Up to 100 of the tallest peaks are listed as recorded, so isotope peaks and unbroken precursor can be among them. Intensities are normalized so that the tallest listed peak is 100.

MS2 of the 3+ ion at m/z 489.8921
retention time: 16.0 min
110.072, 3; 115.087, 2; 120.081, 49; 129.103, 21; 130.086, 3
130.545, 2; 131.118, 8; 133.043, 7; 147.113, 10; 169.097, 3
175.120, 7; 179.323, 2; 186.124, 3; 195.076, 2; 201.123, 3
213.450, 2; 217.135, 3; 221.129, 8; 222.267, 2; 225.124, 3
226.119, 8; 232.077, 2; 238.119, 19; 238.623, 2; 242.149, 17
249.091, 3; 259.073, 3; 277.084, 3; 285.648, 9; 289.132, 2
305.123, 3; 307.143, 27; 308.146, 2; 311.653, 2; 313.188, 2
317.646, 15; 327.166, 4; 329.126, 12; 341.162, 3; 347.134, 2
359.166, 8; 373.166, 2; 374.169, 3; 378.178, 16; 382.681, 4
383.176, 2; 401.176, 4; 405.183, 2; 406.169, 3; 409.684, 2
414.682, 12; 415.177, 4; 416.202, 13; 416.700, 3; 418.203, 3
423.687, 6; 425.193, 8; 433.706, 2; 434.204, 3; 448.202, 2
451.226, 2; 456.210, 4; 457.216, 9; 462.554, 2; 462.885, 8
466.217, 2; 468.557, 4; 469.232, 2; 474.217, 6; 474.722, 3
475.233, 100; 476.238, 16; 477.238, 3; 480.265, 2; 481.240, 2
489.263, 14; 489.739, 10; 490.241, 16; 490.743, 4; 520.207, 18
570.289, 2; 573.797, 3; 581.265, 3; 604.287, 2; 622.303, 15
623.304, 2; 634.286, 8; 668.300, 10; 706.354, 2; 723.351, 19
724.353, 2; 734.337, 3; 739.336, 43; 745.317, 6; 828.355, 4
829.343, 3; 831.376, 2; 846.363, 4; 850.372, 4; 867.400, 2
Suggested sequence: M[+15.9949]EKDPQTFPAC[+57.0215]K (prob. 0.99)
Modifications: oxidation on M1 and carbamidomethylation on C11
Molecular formula: C62H98N16O21S2
Theoretical neutral mass: 1466.6534 Da
Mass error: +0.7 ppm
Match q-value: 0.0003
From protein: Uncharacterized protein (PSYICH_LOCUS2983, A0A9P0CMK9)
Residues: 151-162
Species: Psylliodes chrysocephalus
Order taken from the database: M1-E2, P5-Q6
Peak labels: 120.08 -> imm F, 129.10 -> y1-H2O, 130.09 -> y1-NH3, 133.04 -> imm C(cam), 147.11 -> y1, 169.10 -> int(PA), 226.12 -> int(PQ), 238.12 -> y4++, 238.62 -> y4++ 13C, 249.09 -> a2, 259.07 -> b2-H2O, 277.08 -> b2, 289.13 -> y2-H2O, 307.14 -> y2, 308.15 -> y2 13C, 311.65 -> y5++, 327.17 -> int(PQT), 329.13 -> int(PAC[+57.0215]), 373.17 -> b6++, 378.18 -> y3, 405.18 -> b3, 414.68 -> b7-H2O++, 415.18 -> b7-NH3++, 423.69 -> b7++, 456.21 -> b4-CH4SO, 466.22 -> y8-NH3++, 468.56 -> parent-CH4SO+++, 475.23 -> y4, 476.24 -> y4 13C, 477.24 -> y4 13C2, 520.21 -> b4, 581.27 -> b10++, 622.30 -> y5, 623.30 -> y5 13C, 723.35 -> y6, 724.35 -> y6 13C, 734.34 -> parent++, 745.32 -> b6, 828.36 -> b7-H2O, 829.34 -> b7-NH3, 846.36 -> b7

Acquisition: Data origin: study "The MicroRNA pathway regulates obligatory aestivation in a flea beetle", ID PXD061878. The sample material stems from Psylliodes chrysocephalus. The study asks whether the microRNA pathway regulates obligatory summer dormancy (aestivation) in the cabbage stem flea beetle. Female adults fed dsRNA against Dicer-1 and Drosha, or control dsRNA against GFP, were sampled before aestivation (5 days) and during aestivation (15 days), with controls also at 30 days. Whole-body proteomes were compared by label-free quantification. The sample: material: whole body, adult females (pool of 4). Enzymatic digestion was performed using trypsin. Mass spectrometer Q Exactive, fragmentation HCD.